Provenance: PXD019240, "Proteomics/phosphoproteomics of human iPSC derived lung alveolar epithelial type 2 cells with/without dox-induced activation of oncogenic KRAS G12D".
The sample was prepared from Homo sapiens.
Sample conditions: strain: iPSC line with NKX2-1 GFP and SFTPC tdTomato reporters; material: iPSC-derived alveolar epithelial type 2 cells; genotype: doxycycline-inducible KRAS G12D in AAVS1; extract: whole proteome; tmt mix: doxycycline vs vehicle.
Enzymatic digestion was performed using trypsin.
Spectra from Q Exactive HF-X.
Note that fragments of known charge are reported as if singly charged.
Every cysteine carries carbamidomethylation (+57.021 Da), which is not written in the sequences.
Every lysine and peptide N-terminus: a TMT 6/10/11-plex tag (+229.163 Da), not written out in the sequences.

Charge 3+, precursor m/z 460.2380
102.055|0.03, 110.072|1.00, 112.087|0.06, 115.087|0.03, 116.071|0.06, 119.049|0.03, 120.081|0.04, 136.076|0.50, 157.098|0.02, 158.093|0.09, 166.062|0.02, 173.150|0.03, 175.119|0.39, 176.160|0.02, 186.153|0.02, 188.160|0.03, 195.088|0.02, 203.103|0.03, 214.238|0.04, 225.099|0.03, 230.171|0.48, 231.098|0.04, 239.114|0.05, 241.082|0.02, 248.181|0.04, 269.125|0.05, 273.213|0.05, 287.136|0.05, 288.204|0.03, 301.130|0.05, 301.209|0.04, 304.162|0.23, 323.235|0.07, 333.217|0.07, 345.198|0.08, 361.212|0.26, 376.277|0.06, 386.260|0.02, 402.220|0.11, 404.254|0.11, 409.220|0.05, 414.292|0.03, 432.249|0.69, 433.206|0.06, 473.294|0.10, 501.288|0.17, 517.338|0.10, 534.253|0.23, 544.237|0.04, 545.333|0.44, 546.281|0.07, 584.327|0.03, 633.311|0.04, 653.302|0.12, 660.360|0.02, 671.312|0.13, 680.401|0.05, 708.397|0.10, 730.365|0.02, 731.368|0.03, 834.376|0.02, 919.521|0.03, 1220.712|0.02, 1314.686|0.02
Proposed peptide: MALYHTEER
Match confidence: 0.99
Competing matches: none
Modifications: only the fixed ones; Chemical formula: C57[13C]4H96N15[15N]O18S; Bond coverage: 8 of 8; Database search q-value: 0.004; Source protein: Inorganic pyrophosphatase 2, mitochondrial (PPA2, Q9H2U2); Protein positions: 32-40; Protein's organism: Homo sapiens
Annotation:
102.055|0.03 (Imm-E), 110.072|1.00 (Imm-H), 112.087|0.06 (Imm-R-NH3), 115.087|0.03 (?), 116.071|0.06 (?), 119.049|0.03 (?), 120.081|0.04 (?), 136.076|0.50 (Imm-Y), 157.098|0.02 (?), 158.093|0.09 (y1-NH3), 166.062|0.02 (?), 173.150|0.03 (?), 175.119|0.39 (y1), 176.160|0.02 (?), 186.153|0.02 (?), 188.160|0.03 (?), 195.088|0.02 (?), 203.103|0.03 (internal TE-CO), 214.238|0.04 (?), 225.099|0.03 (?), 230.171|0.48 (cleaved tag), 231.098|0.04 (internal TE), 239.114|0.05 (internal HT), 241.082|0.02 (?), 248.181|0.04 (?), 269.125|0.05 (?), 273.213|0.05 (?), 287.136|0.05 (y2-NH3), 288.204|0.03 (?), 301.130|0.05 (internal YH), 301.209|0.04 (?), 304.162|0.23 (y2), 323.235|0.07 (?), 333.217|0.07 (a1), 345.198|0.08 (?), 361.212|0.26 (b1), 376.277|0.06 (?), 386.260|0.02 (?), 402.220|0.11 (?), 404.254|0.11 (a2), 409.220|0.05 (?), 414.292|0.03 (?), 432.249|0.69 (b2), 433.206|0.06 (y3), 473.294|0.10 (?), 501.288|0.17 (?), 517.338|0.10 (a3), 534.253|0.23 (y4), 544.237|0.04 (?), 545.333|0.44 (b3), 546.281|0.07 (?), 584.327|0.03 (?), 633.311|0.04 (?), 653.302|0.12 (y5-H2O), 660.360|0.02 (?), 671.312|0.13 (y5), 680.401|0.05 (a4), 708.397|0.10 (b4), 730.365|0.02 (?), 731.368|0.03 (?), 834.376|0.02 (y6), 919.521|0.03 (?), 1220.712|0.02 (?), 1314.686|0.02 (?)